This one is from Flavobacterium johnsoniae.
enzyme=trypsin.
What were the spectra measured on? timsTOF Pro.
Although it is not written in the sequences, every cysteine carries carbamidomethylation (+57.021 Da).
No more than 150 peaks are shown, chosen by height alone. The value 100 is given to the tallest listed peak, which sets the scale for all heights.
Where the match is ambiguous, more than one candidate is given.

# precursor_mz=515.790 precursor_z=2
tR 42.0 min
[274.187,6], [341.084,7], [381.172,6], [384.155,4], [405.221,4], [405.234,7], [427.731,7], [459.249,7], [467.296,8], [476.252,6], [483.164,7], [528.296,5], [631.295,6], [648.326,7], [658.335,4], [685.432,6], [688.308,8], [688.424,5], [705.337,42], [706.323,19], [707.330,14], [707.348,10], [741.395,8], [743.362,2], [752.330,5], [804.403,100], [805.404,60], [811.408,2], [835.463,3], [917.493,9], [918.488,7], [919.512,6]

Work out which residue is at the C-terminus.
That is arginine (R).

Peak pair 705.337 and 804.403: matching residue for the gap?
The separation is 99.066, consistent with valine (V) at residue mass 99.068.

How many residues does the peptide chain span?
Its length is 9 residues.

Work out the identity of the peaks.
y_2	274.187
y_3	405.234
y_8++	459.249
y_5-NH3	631.295
y_5	648.326
y_6-NH3	688.308
y_6	705.337
y_7	804.403
y_7 13C	805.404
y_8	917.493
y_8 13C	918.488

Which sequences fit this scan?
ILVGNEMVR, high, 99%

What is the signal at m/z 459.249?
At m/z 459.249 the ion is y_8++, which denotes the last 8 residues (LVGNEMVR), charge 2+.